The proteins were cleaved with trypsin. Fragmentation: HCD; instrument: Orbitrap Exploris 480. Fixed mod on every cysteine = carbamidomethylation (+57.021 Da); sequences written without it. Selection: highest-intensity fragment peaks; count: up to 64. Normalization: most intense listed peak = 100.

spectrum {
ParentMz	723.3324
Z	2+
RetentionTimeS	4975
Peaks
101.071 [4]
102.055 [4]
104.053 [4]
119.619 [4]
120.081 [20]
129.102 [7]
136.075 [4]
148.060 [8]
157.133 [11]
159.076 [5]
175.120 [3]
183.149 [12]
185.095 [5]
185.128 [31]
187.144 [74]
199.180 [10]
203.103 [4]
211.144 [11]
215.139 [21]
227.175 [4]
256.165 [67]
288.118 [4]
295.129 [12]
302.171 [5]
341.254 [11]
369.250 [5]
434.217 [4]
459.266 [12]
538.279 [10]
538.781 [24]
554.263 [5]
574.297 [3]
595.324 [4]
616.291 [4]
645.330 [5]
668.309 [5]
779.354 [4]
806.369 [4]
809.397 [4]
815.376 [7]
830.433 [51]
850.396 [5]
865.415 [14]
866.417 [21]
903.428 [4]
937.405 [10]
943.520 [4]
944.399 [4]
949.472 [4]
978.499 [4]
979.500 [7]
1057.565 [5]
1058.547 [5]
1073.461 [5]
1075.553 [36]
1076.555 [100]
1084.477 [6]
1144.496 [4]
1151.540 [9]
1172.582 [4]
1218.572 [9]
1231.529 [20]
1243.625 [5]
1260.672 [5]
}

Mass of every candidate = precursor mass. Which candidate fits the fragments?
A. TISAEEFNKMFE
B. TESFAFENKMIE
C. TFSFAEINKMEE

A

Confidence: 99%
Annotated peaks: 148.060 -> y(1); 295.129 -> y(2); 554.263 -> y(4); 668.309 -> y(5); 815.376 -> y(6); 1073.461 -> y(8); 1144.496 -> y(9); 1231.529 -> y(10); 215.139 -> b(2); 302.171 -> b(3); 1151.540 -> b(10); 187.144 -> a(2); 288.118 -> internal SAE; 102.055 -> imm E; 104.053 -> imm M; 120.081 -> imm F
Likely also present: IAAIPIGYADGLNR, charge 2, m/z 722.40; its peaks: 175.120 -> y(1); 185.128 -> b(2); 256.165 -> b(3); 369.250 -> b(4); 459.266 -> y(4); 574.297 -> y(5); 645.330 -> y(6); 865.415 -> y(8); 978.499 -> y(9); 1075.553 -> y(10)